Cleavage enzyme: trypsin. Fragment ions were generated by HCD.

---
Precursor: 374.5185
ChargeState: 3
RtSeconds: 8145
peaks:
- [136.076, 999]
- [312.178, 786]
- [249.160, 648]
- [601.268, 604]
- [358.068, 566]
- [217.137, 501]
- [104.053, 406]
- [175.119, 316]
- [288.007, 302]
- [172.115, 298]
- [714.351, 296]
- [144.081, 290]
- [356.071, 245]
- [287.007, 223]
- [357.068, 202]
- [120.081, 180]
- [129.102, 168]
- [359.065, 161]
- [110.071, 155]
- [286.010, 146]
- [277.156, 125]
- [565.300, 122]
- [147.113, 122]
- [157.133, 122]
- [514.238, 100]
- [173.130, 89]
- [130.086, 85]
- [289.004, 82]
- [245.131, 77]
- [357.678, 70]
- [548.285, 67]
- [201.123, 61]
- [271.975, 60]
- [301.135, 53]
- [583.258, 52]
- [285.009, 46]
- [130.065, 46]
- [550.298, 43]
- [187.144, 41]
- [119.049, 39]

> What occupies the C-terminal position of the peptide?
Arginine, written R.

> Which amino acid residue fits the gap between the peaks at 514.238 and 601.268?
Taking the difference yields 87.030, in agreement with serine (S), residue mass 87.032.

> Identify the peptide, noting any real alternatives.
#1 MLYLSSDHR | 0.99

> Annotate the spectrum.
104.053,imm. M
110.071,imm. H
136.076,imm. Y
173.130,LS-CO internal
175.119,y1
201.123,LS internal
217.137,a2
245.131,b2
249.160,LY-CO internal
277.156,LY internal
301.135,y5 2+
312.178,y2
357.678,y6 2+
514.238,y4
583.258,y5-H2O
601.268,y5
714.351,y6

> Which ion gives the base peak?
For m/z 136.076, the assignment is imm. Y: the immonium ion of tyrosine.